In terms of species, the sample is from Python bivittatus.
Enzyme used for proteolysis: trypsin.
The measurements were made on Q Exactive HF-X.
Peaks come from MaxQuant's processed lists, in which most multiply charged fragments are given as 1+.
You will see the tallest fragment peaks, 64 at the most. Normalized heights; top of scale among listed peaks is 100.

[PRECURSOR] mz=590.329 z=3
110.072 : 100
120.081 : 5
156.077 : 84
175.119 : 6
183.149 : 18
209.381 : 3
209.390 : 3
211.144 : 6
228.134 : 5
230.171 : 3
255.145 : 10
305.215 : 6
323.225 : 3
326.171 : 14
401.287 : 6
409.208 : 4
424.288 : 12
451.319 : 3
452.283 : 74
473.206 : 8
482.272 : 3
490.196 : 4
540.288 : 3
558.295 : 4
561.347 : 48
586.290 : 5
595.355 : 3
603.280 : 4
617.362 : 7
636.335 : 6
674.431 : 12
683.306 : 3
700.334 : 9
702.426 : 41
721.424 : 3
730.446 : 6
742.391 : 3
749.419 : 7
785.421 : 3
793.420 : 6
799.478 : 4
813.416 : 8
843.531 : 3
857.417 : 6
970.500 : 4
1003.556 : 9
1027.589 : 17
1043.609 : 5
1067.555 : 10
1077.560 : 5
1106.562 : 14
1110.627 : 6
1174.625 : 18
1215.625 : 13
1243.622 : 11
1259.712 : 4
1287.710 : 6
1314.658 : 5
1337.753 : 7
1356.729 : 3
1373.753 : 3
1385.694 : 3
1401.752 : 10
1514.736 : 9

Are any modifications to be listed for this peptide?
Yes. To report: a TMTpro tag on the N-terminus and oxidation on M7.

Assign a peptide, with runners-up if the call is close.
#1 (+304.21)-FHLPLDM(+15.99)LNLVH [99%]

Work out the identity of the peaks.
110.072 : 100 imm(H)
120.081 : 5 imm(F)
156.077 : 84 y1
175.119 : 6 ?
183.149 : 18 int(LP-CO)
209.381 : 3 ?
209.390 : 3 ?
211.144 : 6 int(LP)
228.134 : 5 int(LN)
230.171 : 3 ?
255.145 : 10 y2
305.215 : 6 cleaved tag
323.225 : 3 ?
326.171 : 14 int(PLD)
401.287 : 6 ?
409.208 : 4 ?
424.288 : 12 a1
451.319 : 3 ?
452.283 : 74 b1
473.206 : 8 int(PLDM(+15.99))
482.272 : 3 y4
490.196 : 4 int(DM(+15.99)LN)
540.288 : 3 ?
558.295 : 4 ?
561.347 : 48 a2
586.290 : 5 int(PLDM(+15.99)L)
595.355 : 3 y5
603.280 : 4 ?
617.362 : 7 ?
636.335 : 6 ?
674.431 : 12 a3
683.306 : 3 ?
700.334 : 9 int(PLDM(+15.99)LN)
702.426 : 41 b3
721.424 : 3 ?
730.446 : 6 ?
742.391 : 3 y6
749.419 : 7 ?
785.421 : 3 ?
793.420 : 6 y7-CH4SO
799.478 : 4 b4
813.416 : 8 ?
843.531 : 3 ?
857.417 : 6 y7
970.500 : 4 y8
1003.556 : 9 y9-CH4SO
1027.589 : 17 b6
1043.609 : 5 ?
1067.555 : 10 y9
1077.560 : 5 ?
1106.562 : 14 ?
1110.627 : 6 b7-CH4SO
1174.625 : 18 b7
1215.625 : 13 ?
1243.622 : 11 ?
1259.712 : 4 a8
1287.710 : 6 b8
1314.658 : 5 ?
1337.753 : 7 b9-CH4SO
1356.729 : 3 ?
1373.753 : 3 a9
1385.694 : 3 ?
1401.752 : 10 b9
1514.736 : 9 ?

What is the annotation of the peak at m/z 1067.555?
mz=1067.555; ion=y9; description=the last 9 residues (PLDMLNLVH), charge 1+

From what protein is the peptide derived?
Nebulin-related-anchoring protein (NRAP, A0A9F2R2M4), residues 524 to 535.

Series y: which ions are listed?
y1, y2, y4, y5, y6, y7, y8 and y9.

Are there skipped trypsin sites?
Count: 0.